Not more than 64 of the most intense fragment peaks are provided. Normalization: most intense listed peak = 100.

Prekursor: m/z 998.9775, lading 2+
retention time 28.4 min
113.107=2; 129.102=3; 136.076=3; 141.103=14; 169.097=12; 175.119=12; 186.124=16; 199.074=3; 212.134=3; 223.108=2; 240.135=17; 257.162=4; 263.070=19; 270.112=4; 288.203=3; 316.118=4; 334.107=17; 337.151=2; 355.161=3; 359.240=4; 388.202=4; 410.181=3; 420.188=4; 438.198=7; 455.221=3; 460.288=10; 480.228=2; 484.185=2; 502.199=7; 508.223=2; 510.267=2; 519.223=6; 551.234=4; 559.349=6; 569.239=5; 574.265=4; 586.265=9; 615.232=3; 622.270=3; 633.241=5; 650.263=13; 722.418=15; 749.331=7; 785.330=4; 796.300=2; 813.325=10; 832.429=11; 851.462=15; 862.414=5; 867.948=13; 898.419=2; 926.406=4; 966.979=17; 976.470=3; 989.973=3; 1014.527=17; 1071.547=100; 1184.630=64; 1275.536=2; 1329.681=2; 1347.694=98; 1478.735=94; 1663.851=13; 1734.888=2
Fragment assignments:
  175.119 y1+
  288.203 y2+
  359.240 y3+
  460.288 y4+
  722.418 y6+
  851.462 y7+
  1014.527 y8+
  1071.547 y9+
  1184.630 y10+
  1347.694 y11+
  1478.735 y12+
  1663.851 y13+
  832.429 y13++
  1734.888 y14+
  867.948 y14++
  263.070 b2+
  334.107 b3+
  519.223 b4+
  650.263 b5+
  813.325 b6+
  926.406 b7+
  1275.536 b10+
  1329.681 y11-H2O+
  455.221 b4-CH4SO+
  502.199 b4-NH3+
  586.265 b5-CH4SO+
  633.241 b5-NH3+
  749.331 b6-CH4SO+
  796.300 b6-NH3+
  862.414 b7-CH4SO+
  622.270 a5+
  785.330 a6+
  898.419 a7+
  966.979 prec-CH4SO++
  989.973 prec-H2O++
  257.162 int(AK[Carbamidomethyl])
  388.202 int(AK[Carbamidomethyl]M)
  480.228 int(K[Carbamidomethyl]MY)
  136.076 immonium Y
Possible peptides:
#1 M[Oxidation]DAK[Carbamidomethyl]MYLGYEYVTAIR, 90%
Modified residues: oxidation on M1 and carbamidomethylation on K4
Monoisotopic mass: 1995.9434 Da
Matched intensity: 83%

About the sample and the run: The sample was prepared from Homo sapiens. Conditions of this sample: material: amniotic fluid. Cleavage enzyme: trypsin. MS/MS acquired on Orbitrap Exploris 480.